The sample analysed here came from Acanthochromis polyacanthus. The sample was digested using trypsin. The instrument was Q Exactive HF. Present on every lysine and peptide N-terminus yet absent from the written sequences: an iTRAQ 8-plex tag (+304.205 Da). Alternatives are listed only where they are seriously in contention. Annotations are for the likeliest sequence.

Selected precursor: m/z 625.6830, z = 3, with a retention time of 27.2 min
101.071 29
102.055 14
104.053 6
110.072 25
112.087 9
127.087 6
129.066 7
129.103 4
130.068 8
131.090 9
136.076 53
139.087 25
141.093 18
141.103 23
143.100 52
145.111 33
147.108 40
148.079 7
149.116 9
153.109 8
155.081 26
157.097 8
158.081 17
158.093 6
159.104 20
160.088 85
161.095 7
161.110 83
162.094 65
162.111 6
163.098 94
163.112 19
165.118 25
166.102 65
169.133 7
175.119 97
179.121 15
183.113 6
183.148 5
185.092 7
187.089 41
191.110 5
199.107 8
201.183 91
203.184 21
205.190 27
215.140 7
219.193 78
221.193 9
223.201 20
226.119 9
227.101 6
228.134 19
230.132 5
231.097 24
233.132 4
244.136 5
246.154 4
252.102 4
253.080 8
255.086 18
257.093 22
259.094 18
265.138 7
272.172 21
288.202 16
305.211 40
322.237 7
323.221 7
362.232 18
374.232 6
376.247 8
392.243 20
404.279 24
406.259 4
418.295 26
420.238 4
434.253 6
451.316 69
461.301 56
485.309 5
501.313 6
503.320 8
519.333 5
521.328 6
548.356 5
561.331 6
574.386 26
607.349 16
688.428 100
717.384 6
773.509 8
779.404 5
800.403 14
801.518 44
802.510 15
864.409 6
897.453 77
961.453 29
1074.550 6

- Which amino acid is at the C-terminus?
  Arginine (R).

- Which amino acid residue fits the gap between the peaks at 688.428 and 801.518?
  Spacing 113.090 -> leucine or isoleucine (L/I), residue mass 113.084.

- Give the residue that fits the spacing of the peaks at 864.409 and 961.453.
  Peak-to-peak difference 97.044; matches proline (P), residue mass 97.053.

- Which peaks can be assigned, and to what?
  175.12 = y1 +R; 864.41 = y9; 961.45 = y10 +P; 1074.55 = y11 +L; 362.23 = b1 +G; 461.30 = b2 +V; 574.39 = b3 +I; 688.43 = b4 +N; 801.52 = b5 +I; 158.09 = y1-17; 800.40 = y9-64; 897.45 = y10-64; 101.07 = Q immonium; 104.05 = M immonium; 112.09 = R-17 immonium; 305.21 = cleaved tag

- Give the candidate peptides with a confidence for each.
  1. GVINILPGSGGM[Oxidation]VGQR, probability 99%

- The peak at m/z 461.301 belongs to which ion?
  It is b2 at m/z 461.301: the first 2 residues (GV), charge 1+.

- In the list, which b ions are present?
  b1, b2, b3, b4 and b5.